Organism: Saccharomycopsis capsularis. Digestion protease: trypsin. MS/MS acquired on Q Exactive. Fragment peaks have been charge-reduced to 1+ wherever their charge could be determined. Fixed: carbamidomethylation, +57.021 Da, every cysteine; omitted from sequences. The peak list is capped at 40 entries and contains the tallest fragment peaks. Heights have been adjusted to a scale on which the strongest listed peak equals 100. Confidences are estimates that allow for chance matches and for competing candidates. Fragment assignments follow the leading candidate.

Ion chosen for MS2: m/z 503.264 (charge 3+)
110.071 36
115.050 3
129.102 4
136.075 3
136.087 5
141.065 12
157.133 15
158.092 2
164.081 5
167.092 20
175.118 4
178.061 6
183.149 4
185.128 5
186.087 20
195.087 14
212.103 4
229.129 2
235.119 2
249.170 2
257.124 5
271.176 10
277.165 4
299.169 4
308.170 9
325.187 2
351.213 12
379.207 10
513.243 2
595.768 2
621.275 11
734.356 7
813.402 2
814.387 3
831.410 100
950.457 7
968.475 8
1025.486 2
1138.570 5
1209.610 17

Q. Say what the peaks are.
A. y(1) (175.118), y(6) (621.275), y(7) (734.356), y(8) (831.410), y(9) (968.475), y(10) (1025.486), y(10) 2+ (513.243), y(11) (1138.570), y(12) (1209.610), b(2) (115.050), b(3) (186.087), b(4) (299.169), y(2)-NH3 (229.129), y(8)-H2O (813.402), y(8)-NH3 (814.387), y(9)-H2O (950.457), a(3) (158.092), a(4) (271.176), internal-AI-CO (157.133), internal-GH-CO (167.092), internal-AI (185.128), internal-GH (195.087), internal-HP (235.119), internal-LGH (308.170), internal-ALGH (379.207), Imm-H (110.071)

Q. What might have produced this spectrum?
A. GGAIALGHPLGCTGAR (99%)

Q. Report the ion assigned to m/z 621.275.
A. m/z 621.275 is identified as y(6), representing the last 6 residues (GCTGAR), charge 1+.

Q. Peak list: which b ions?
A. b2, b3 and b4.